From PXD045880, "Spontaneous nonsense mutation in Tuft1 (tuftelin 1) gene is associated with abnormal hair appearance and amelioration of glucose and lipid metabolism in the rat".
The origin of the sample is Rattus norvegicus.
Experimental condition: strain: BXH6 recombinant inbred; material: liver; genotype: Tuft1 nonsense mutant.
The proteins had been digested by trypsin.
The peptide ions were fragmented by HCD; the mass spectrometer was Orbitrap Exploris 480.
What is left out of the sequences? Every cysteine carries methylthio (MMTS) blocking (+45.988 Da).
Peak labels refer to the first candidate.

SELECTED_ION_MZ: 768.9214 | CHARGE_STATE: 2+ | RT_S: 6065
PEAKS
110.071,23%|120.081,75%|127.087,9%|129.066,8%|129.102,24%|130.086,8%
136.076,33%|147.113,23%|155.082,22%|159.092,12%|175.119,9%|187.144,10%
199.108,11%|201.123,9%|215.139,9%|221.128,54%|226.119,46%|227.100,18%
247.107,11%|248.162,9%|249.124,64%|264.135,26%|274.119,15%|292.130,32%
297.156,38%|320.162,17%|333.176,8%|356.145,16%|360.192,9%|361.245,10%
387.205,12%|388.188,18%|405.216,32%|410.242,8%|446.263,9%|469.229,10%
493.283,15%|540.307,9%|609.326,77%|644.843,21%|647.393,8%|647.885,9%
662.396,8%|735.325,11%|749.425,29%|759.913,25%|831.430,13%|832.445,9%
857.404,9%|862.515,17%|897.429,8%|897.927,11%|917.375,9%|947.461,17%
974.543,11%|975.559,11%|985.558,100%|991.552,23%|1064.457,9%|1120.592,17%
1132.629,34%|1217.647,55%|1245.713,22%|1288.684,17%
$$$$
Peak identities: 147.113 is y1 +K | 333.176 is y3 +GE | 446.263 is y4 +I | 985.558 is y9 | 493.283 is y9^2+ | 1132.629 is y10 +F | 1245.713 is y11 +L | 292.130 is b2 +QY | 405.216 is b3 +L | 129.102 is y1-H2O | 130.086 is y1-NH3 | 274.119 is b2-H2O | 387.205 is b3-H2O | 388.188 is b3-NH3 | 264.135 is a2 | 759.913 is prec-H2O^2+ | 540.307 is int(PETLV) | 120.081 is imm. F | 136.076 is imm. Y
Likeliest peptide: QYLFPETLVIGEK (prob. 0.99)
Modified residues: none; Formula: C73H113N15O21; Explained intensity: 39%; Backbone bonds with an ion: 6 of 12; Neutral mass: 1535.828 Da
Probably co-isolated: TFAPEEISAMVLTK (2+), giving 248.162 is y2 | 249.124 is b2 | 320.162 is b3 | 361.245 is y3 | 662.396 is y6 | 749.425 is y7 | 862.515 is y8 | 991.552 is y9 | 1120.592 is y10 | 1217.647 is y11 | 1288.684 is y12